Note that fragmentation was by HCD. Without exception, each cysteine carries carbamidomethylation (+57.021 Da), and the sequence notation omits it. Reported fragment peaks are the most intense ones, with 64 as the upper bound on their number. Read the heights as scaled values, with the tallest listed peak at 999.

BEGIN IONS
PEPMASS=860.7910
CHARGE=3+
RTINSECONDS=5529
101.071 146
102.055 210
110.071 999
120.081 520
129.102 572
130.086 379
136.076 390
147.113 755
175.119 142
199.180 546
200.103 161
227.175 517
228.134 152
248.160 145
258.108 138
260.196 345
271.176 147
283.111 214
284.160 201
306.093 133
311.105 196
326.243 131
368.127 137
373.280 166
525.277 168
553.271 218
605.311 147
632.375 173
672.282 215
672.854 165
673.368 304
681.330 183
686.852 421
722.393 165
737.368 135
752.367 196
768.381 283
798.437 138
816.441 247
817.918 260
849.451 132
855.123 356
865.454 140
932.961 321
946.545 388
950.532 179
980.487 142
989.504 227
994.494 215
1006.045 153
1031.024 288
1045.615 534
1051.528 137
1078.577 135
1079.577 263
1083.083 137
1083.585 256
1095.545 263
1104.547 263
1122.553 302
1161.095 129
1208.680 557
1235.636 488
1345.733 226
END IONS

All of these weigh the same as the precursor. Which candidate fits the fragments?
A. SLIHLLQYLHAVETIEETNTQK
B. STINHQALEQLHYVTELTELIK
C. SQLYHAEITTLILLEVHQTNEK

The peptide is STINHQALEQLHYVTELTELIK (B). Ion matches (b and y): 1 for A, 24 for B and 1 for C.

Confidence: firm
Interpreted peaks: Q immonium 101.07 | E immonium 102.06 | H immonium 110.07 | y1-18 129.10 | y1-17 130.09 | Y immonium 136.08 | y1 147.11 | int. LI-28 199.18 | int. QA 200.10 | int. LI 227.18 | int. IN 228.13 | int. EQ 258.11 | y2 260.20 | b3-18 284.16 | y3 373.28 | a5 525.28 | b5 553.27 | y11(2+) 673.37 | b6 681.33 | b12(2+) 686.85 | b7 752.37 | b13(2+) 768.38 | b14(2+) 817.92 | y14-18(2+) 849.45 | parent-17(3+) 855.12 | b8 865.45 | b16(2+) 932.96 | y8 946.55 | y16(2+) 950.53 | b17(2+) 989.50 | b9 994.49 | y17-17(2+) 1006.05 | b18-18(2+) 1031.02 | y9 1045.62 | y18(2+) 1083.08 | y18(2+) M+1 1083.59 | b19-18(2+) 1095.55 | b19(2+) 1104.55 | b10 1122.55 | b20(2+) 1161.10 | y10 1208.68 | b11 1235.64 | y11 1345.73